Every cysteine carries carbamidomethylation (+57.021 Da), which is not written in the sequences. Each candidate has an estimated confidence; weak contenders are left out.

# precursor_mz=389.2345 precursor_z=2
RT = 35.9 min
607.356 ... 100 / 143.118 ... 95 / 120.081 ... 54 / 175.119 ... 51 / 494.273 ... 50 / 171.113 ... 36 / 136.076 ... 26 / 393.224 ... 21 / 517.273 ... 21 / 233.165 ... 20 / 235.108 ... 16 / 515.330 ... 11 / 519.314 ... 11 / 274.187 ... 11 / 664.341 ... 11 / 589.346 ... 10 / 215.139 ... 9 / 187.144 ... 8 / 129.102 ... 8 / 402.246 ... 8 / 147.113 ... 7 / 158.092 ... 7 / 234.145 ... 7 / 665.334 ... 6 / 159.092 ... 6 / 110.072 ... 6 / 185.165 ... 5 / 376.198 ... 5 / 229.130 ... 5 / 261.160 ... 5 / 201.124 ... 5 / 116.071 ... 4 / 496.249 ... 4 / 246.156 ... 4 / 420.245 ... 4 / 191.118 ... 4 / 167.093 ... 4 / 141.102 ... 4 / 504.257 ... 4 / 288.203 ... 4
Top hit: AVLTFAR
Confidence: 99%
Modified residues: none; Formula: C36H60N10O9; Precursor error: -0.0 ppm; Cleavages seen: 5 of 6; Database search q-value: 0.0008; Protein match: Cationic amino acid transporter 2 (Slc7a2, P18581); Taxon: Mus musculus; Observed mass: 776.454 Da; Order taken from the database: A1-V2
Marked peaks:
  120.081 immonium F
  143.118 a2
  158.092 y1-NH3
  171.113 b2
  175.119 y1
  187.144 int(LT-CO)
  215.139 int(LT)
  229.130 y2-NH3
  246.156 y2
  376.198 y3-NH3
  393.224 y3
  494.273 y4
  589.346 y5-H2O
  607.356 y5

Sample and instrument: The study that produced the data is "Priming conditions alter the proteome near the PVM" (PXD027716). organism=Mus musculus. Recorded for this sample: strain: T. gondii ME49 expressing GFP and luciferase; material: bone marrow-derived dendritic cells; treatment: Toxoplasma gondii infection; time: 2 h post-infection. The digesting enzyme was trypsin. Acquired on Q Exactive HF with HCD.